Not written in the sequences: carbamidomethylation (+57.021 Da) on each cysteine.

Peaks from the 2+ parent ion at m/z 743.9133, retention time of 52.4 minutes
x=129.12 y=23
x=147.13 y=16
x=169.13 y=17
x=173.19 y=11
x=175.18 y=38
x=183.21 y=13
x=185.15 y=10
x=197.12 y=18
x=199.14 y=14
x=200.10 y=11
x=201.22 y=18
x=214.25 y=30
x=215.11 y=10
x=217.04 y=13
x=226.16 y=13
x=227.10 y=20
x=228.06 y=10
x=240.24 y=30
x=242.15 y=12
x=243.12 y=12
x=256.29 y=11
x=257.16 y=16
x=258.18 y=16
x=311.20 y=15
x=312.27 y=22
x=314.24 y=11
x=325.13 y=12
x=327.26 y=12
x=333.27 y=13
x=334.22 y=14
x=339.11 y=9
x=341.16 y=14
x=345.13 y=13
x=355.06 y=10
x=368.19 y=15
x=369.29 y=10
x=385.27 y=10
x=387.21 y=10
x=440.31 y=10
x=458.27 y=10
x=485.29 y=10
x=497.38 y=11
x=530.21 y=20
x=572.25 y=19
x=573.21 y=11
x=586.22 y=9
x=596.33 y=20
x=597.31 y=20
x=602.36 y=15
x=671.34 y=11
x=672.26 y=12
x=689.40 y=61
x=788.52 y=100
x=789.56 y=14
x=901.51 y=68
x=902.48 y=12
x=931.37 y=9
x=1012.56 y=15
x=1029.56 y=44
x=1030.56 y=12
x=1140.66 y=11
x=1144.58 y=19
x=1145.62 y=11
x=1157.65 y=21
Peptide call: LSEQQIVSNTLVR [confident, 99%]
Modifications: none; Theoretical neutral mass: 1485.8151 Da; Cleavages seen: 9 of 12; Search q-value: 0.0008; From protein: Eukaryotic translation initiation factor 4 gamma 1 (EIF4G1, Q04637); Protein's organism: Homo sapiens; Observed mass: 1485.812 Da
Annotated peaks: 173.19: a2, 175.18: y1, 183.21: b2-H2O, 201.22: b2, 257.16: y2-NH3, 312.27: b3-H2O, 387.21: y3, 440.31: b4-H2O, 458.27: b4, 586.22: b5, 602.36: y5, 671.34: y6-H2O or a6, 689.40: y6, 788.52: y7, 789.56: y7 isotope, 901.51: y8, 902.48: y8 isotope, 1012.56: y9-NH3, 1029.56: y9, 1030.56: y9 isotope, 1140.66: y10-NH3, 1157.65: y10

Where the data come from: organism=Homo sapiens. Experimental condition: run type: fraction series; strain: HCCLM3; material: cultured cells; health: hepatocellular carcinoma; medium: DMEM with 10% fetal bovine serum; extract: whole-cell lysate tryptic peptides, high-pH reversed-phase fractionated; fraction: 4. The proteins were cleaved with trypsin. Instrument: Q Exactive HF; fragmentation: HCD. Fragments were measured at unit resolution, so match them within 0.5 m/z.